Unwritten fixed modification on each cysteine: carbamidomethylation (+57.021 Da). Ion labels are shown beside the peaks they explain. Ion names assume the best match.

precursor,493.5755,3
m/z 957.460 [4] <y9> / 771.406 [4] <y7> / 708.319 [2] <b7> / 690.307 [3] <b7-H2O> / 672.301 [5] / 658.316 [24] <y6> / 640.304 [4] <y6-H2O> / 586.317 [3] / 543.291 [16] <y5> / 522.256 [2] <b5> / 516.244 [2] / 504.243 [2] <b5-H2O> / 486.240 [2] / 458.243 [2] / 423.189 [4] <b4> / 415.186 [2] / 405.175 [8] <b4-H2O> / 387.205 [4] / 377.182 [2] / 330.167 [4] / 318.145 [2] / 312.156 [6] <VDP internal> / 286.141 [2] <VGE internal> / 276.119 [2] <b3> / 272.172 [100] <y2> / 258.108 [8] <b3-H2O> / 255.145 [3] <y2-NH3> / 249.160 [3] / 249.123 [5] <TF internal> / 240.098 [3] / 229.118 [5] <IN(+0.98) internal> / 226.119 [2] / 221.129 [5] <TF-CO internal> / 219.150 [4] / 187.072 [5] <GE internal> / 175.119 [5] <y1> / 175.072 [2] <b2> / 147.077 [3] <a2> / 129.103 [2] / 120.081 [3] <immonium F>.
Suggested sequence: SSTFVGEIN(+0.98)GVDPR, 0.99
Precursor mass error: -0.1 ppm
Share of listed intensity explained: 85%
Bond coverage: 9 of 13
Source protein: Malate dehydrogenase (LOC113495992, A0A7E5VRR1)

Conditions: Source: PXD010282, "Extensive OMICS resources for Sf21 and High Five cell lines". Species in the dataset: Spodoptera frugiperda and Trichoplusia ni. Sample conditions: strain: High Five; material: cells; extract: tryptic peptides, high pH reversed-phase prefractionated; method: MaxQuant Andromeda peak list, HCD FTMS. Enzyme used for proteolysis: trypsin. Charge deconvolution was applied to those fragments whose charge was readable.